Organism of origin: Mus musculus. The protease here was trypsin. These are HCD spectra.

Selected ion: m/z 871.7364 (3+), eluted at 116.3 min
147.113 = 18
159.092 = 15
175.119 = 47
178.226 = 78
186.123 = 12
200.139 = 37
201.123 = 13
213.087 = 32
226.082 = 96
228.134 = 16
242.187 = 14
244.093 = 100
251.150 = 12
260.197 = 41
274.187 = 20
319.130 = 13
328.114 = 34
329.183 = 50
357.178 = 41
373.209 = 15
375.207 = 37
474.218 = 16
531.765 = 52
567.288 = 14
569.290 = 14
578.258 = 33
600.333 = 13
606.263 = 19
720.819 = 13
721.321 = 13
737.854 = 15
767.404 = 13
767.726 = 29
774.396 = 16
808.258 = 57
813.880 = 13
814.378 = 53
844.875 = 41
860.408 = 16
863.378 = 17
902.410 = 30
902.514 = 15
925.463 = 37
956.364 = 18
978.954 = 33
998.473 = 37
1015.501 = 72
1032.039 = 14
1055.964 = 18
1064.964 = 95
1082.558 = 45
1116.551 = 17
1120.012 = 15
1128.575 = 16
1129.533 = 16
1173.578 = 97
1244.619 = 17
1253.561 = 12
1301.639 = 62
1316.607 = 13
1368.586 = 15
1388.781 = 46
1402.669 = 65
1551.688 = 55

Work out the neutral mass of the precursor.
2612.187 Da, calculated as (m/z − 1.00728) × 3.

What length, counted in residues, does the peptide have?
It has 24 residues.

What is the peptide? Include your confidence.
[+42.0106]-SNLKPDVEHC[+45.9877]TGAGTGSPLEEEVR (99%)

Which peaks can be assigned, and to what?
175.119 = y1; 274.187 = y2; 774.396 = y6; 1015.501 = y9; 1116.551 = y10; 1173.578 = y11; 1244.619 = y12; 1301.639 = y13; 1402.669 = y14; 1551.688 = y15; 844.875 = y16 2+; 1064.964 = y20 2+; 244.093 = b2; 357.178 = b3; 925.463 = b8; 531.765 = b9 2+; 606.263 = b10 2+; 720.819 = b13 2+; 998.473 = y9-NH3; 1055.964 = y20-H2O 2+; 1120.012 = y21-H2O 2+; 226.082 = b2-H2O; 863.378 = b17-NH3 2+; 329.183 = a3; 200.139 = NL-CO internal; 213.087 = PD internal; 228.134 = NL internal; 242.187 = LK internal; 578.258 = PDVEH internal; 721.321 = b13 2+ isotope

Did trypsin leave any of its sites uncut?
No site was missed.